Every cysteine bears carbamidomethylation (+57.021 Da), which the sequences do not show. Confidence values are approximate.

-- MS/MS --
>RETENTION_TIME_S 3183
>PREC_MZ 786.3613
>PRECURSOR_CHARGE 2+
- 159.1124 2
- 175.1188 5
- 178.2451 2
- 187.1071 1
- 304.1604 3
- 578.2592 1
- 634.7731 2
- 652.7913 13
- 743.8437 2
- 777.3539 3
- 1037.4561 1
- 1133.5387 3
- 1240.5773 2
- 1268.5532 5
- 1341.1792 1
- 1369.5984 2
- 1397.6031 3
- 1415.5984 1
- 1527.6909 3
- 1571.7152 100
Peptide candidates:
  SVTETGVELSNEER + a sodium ion in place of a proton (+21.982 Da) (site open) | weak
  TEICTGSTFDRER | very weak
The evidence is split between these peptides.
Fragment ions (first sequence):
1571.7152: precursor
1268.5532: b12
175.1188: y1
304.1604: y2
777.3539: precursor-H2O^2+
1397.6031: b13
1133.5387: y10
1369.5984: a13
159.1124: a2
187.1071: b2

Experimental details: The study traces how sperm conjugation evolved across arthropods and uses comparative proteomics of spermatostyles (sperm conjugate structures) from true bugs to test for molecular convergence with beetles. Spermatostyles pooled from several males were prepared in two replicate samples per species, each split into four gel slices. Recorded for this sample: organism: Cuerna striata; material: spermatostyles (pooled from several males); extract: SDS-PAGE gel slice, in-gel tryptic digest; fraction: gel slice 3. The protein sample was treated with trypsin for digestion. Instrument: Orbitrap Fusion Lumos.